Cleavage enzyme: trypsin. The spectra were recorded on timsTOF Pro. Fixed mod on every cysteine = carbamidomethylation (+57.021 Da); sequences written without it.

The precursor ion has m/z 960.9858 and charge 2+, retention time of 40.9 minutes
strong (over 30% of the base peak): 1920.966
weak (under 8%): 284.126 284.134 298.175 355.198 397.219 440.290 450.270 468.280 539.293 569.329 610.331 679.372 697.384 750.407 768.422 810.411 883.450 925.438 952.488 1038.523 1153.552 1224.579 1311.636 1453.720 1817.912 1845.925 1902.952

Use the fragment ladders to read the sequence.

From precursor m/z 960.9858 and charge 2+, the neutral mass comes to 1919.957 Da.

y series, reading in from the C-terminus, initial value water plus a proton (19.018):
y 284.134: +265.116 = tentatively H + Q, order unknown
y 397.219: +113.085 = L/I
y 539.293: +142.074 = maybe A + A
y 610.331: +71.038 = A
y 810.411: +200.080 = tentatively A + E, order unknown
y 925.438: +115.027 = D
y 1038.523: +113.085 = L/I
y 1153.552: +115.029 = D
y 1224.579: +71.027 = A
Gap from the last y ion to MH+: 696.39 = an unresolved gap

From a start of one proton (1.007), the b ions read from the N-terminal end:
b 298.175: +297.168 = an unresolved gap
b 355.198: +57.023 = G
b 468.280: +113.082 = L/I
b 569.329: +101.049 = T
b 697.384: +128.055 = Q
b 768.422: +71.038 = A
b 883.450: +115.028 = D
b 1311.636: +428.186 = an unresolved gap
b 1453.720: +142.084 = maybe A + A
b 1845.925: +392.205 = an unresolved gap
Last b ion to whole peptide (MH+, less water): 57.03 = G

Joining the ladders at b 1453.720 and y 539.293: 71.04 = A
Joining the ladders at b 1453.720 and y 397.219: 71.03 = A
Joining the ladders at b 1845.925 and y 284.134: 208.09 = tentatively A + H, order unknown

What the steps support is (297.168 Da)GLTQADLD(200.080 Da)AAAL(208.09 Da)G; they leave the rest open. Any L could be I.

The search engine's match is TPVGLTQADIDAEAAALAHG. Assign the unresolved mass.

297.168 Da is TPV, whose residues add up to 297.169.
200.080 Da is AE, whose residues add up to 200.080.
208.09 Da is AH, whose residues add up to 208.096.
The peptide's calculated mass is 1919.959 Da.

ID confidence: 99%
Peak annotations: 284.134 y3, 298.175 b3, 355.198 b4, 397.219 y4, 450.270 b5-H2O, 468.280 b5, 539.293 y6, 569.329 b6, 610.331 y7, 679.372 b7-H2O, 697.384 b7, 750.407 b8-H2O, 768.422 b8, 810.411 y9, 883.450 b9, 925.438 y10, 952.488 prec-NH3++, 1038.523 y11, 1153.552 y12, 1224.579 y13, 1311.636 b13, 1453.720 b15, 1845.925 b19, 1920.966 prec